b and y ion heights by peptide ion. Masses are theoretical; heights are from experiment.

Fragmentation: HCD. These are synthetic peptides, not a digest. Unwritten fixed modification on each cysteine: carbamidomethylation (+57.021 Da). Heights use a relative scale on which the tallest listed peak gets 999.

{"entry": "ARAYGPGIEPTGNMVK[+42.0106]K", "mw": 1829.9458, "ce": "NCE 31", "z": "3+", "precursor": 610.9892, "mz": [147.113, 317.218, 337.174, 393.716, 416.287, 458.750, 462.246, 519.267, 547.327, 661.370, 673.342, 718.392, 766.893, 786.426, 802.411, 819.439, 915.468, 916.492, 1045.535], "RelativeIntensity": [140, 210, 110, 50, 70, 599, 50, 160, 90, 70, 879, 240, 20, 529, 30, 200, 629, 999, 20], "assignment": ["y1", "y2", "b7++", "b8++", "y3", "y8++", "b4", "b5", "y4", "y5", "b7", "y6", "y14++", "b8", "y15++", "y7", "b9", "y8", "y9"]}

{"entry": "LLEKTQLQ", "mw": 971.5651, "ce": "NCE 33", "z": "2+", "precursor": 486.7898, "mz": [147.076, 227.175, 260.160, 356.218, 357.213, 388.219, 484.313, 585.361, 617.362, 713.419, 746.404, 826.503, 859.488], "RelativeIntensity": [999, 480, 340, 80, 30, 80, 70, 60, 340, 420, 979, 100, 370], "assignment": ["y1", "b2", "y2", "b3", "b6++", "y3", "b4", "b5", "y5", "b6", "y6", "b7", "y7"]}

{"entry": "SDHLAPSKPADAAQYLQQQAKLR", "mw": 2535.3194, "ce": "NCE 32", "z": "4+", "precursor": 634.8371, "mz": [175.119, 288.203, 340.125, 416.298, 453.209, 487.335, 524.246, 567.641, 574.333, 595.794, 610.339, 615.394, 631.312, 671.701, 673.881, 695.380, 708.331, 709.399, 743.452, 766.913, 776.873, 802.431, 833.415, 836.426, 850.958, 871.511, 958.521, 984.595, 1147.658, 1275.717], "RelativeIntensity": [90, 70, 589, 110, 509, 240, 769, 609, 180, 120, 110, 270, 160, 230, 150, 360, 90, 190, 380, 210, 200, 280, 90, 80, 999, 380, 90, 110, 160, 100], "assignment": ["y1", "y2", "b3", "y3", "b4", "y4", "b5", "y15+++", "y9++", "b12++", "y16+++", "y5", "b13++", "y18+++", "y11++", "y19+++", "b7", "y12++", "y6", "y13++", "b15++", "y14++", "b16++", "b8", "y15++", "y7", "y17++", "y8", "y9", "y10"]}

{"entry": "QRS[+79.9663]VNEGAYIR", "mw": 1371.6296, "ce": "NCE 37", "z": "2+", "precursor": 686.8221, "mz": [175.119, 285.167, 288.203, 451.266, 522.303, 579.325, 708.367, 822.410, 921.479], "RelativeIntensity": [999, 220, 140, 140, 80, 689, 240, 599, 480], "assignment": ["y1", "b2", "y2", "y3", "y4", "y5", "y6", "y7", "y8"]}

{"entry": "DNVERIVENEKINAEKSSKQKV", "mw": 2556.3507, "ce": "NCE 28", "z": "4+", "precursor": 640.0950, "mz": [118.086, 197.127, 230.077, 246.181, 307.648, 329.146, 338.703, 364.190, 374.240, 402.751, 413.725, 453.937, 478.246, 502.335, 502.790, 534.965, 542.281, 559.812, 577.979, 589.367, 599.789, 614.289, 616.354, 657.004, 676.399, 680.401, 700.731, 720.378, 727.373, 728.713, 743.745, 744.923, 771.400, 776.768, 801.944, 812.918, 814.098, 814.782, 826.442, 866.465, 877.439, 916.000, 941.487, 955.484, 1069.527, 1118.616, 1198.570], "RelativeIntensity": [145, 36, 908, 363, 145, 127, 345, 73, 109, 381, 73, 91, 54, 91, 36, 400, 36, 200, 109, 200, 54, 272, 563, 145, 672, 400, 164, 127, 418, 164, 836, 145, 527, 999, 291, 91, 200, 309, 345, 327, 236, 109, 164, 309, 127, 73, 127], "assignment": ["y1", "y5+++", "b2", "y2", "b5++", "b3", "y6++", "b6++", "y3", "y7++", "b7++", "y12+++", "b8++", "y4", "y9++", "y14+++", "b14+++", "y10++", "y15+++", "y5", "b10++", "b5", "y11++", "b17+++", "y6", "y12++", "y18+++", "b12++", "b6", "b19+++", "y19+++", "y13++", "b20+++", "y20+++", "y14++", "b14++", "b21+++", "y21+++", "b7", "y15++", "b15++", "y16++", "b16++", "b8", "b9", "y10", "b10"]}